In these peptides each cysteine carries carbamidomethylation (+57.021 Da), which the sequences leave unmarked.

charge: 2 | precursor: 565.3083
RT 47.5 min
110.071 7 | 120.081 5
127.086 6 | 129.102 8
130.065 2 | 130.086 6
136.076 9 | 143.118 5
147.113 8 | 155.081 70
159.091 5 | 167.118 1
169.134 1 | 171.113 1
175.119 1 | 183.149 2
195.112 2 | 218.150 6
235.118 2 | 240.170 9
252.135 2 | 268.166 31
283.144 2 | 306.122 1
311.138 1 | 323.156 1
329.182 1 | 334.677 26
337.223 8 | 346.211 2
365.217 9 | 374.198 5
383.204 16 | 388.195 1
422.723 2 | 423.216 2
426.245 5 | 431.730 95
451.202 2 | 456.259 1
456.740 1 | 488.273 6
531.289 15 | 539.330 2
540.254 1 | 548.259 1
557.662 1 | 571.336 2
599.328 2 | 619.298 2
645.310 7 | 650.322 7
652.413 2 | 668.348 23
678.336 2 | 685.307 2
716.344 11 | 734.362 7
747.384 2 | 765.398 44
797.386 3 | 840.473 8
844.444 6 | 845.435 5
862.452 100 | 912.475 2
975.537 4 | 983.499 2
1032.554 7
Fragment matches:
| m/z | ion |
|---|---|
| 147.113 | y1 |
| 218.150 | y2 |
| 346.211 | y3 |
| 531.289 | y5 |
| 668.348 | y6 |
| 334.677 | y6²⁺ |
| 765.398 | y7 |
| 383.204 | y7²⁺ |
| 862.452 | y8 |
| 431.730 | y8²⁺ |
| 975.537 | y9 |
| 488.273 | y9²⁺ |
| 1032.554 | y10 |
| 155.081 | b2 |
| 268.166 | b3 |
| 365.217 | b4 |
| 599.328 | b6 |
| 912.475 | b9 |
| 456.740 | b9²⁺ |
| 983.499 | b10 |
| 129.102 | y1-H2O |
| 130.086 | y1-NH3 |
| 329.182 | y3-NH3 |
| 456.259 | y4-H2O |
| 423.216 | y8-NH3²⁺ |
| 127.086 | a2 |
| 240.170 | a3 |
| 337.223 | a4 |
| 571.336 | a6 |
| 143.118 | int(GL-CO) |
| 167.118 | int(PP-CO) |
| 171.113 | int(GL) |
| 195.112 | int(PP) |
| 235.118 | int(PH) |
| 451.202 | int(HGQQ) |
| 548.259 | int(PHGQQ) |
| 619.298 | int(PHGQQA) |
| 645.310 | int(PPHGQQ) |
| 110.071 | imm(H) |
Possible sequences:
1) PGLPPHGQQAK: 0.99
Modified residues: none | Molecular formula: C50H80N16O14 | Precursor mass error: -1.7 ppm | Bonds covered: 9 of 10 | Measured neutral mass: 1128.602 Da | Order taken from the database: G7-Q8

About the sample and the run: The origin of the sample is Homo sapiens. The method of fragmentation was HCD.